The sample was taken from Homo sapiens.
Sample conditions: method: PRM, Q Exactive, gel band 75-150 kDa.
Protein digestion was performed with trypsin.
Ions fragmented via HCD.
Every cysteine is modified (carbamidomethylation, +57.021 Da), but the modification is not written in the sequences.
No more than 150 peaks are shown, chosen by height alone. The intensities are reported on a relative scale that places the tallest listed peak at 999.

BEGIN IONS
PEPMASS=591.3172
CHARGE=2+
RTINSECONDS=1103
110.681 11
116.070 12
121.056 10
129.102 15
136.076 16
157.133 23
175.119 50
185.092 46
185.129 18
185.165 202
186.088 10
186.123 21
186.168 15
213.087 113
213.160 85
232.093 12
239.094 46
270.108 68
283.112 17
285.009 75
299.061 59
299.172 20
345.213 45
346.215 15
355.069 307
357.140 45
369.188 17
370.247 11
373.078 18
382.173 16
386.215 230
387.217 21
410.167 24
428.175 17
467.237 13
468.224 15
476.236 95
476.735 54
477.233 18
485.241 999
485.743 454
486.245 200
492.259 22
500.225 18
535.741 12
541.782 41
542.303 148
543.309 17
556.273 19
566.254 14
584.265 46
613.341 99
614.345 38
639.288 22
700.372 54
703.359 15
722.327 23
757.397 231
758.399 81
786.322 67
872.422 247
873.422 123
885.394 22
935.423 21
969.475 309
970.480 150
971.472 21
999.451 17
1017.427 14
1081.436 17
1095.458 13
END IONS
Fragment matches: 175.119 [y1], 386.215 [y3], 542.303 [y5], 613.341 [y6], 700.372 [y7], 757.397 [y8], 872.422 [y9], 969.475 [y10], 485.241 [y10++], 541.782 [y11++], 213.160 [b2], 369.188 [y3-NH3], 476.236 [y10-H2O++], 185.165 [a2], 185.092 [internal PN[Deamidated]-CO], 213.087 [internal PN[Deamidated]], 270.108 [internal PN[Deamidated]G], 357.140 [internal PN[Deamidated]GS], 428.175 [internal PN[Deamidated]GSA], 186.168 [a2 iso1], 387.217 [y3 iso1], 476.735 [y10-H2O++ iso1], 477.233 [y10-H2O++ iso2], 485.743 [y10++ iso1], 486.245 [y10++ iso2], 543.309 [y5 iso1], 614.345 [y6 iso1], 758.399 [y8 iso1], 873.422 [y9 iso1], 970.480 [y10 iso1]
Call: VLPN[Deamidated]GSAGVPNR (prob. 0.99)
Mods: deamidation on N4 | Chemical formula: C50H84N16O17 | Monoisotopic mass: 1180.6200 Da | Mass error: -0.2 ppm | Intensity explained: 78% | Bond coverage: 9 of 11 | Species: Homo sapiens | Order not shown by the fragments: G8-V9, P10-N11